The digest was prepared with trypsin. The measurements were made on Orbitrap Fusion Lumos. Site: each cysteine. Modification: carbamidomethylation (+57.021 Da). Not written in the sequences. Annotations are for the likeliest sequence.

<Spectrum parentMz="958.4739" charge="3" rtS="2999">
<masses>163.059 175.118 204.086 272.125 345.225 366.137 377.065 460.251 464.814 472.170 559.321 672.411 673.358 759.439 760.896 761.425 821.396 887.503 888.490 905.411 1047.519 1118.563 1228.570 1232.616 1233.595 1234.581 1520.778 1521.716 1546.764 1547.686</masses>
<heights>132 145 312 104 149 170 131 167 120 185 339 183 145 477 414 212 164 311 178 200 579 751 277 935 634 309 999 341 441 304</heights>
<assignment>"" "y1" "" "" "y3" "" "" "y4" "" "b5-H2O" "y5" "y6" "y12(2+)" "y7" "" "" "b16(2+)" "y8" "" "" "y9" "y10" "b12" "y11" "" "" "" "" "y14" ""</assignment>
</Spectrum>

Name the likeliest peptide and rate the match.
EGTDSSQGKPQLVSNINACQSIVDAVR, 0.99

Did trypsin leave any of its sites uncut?
None.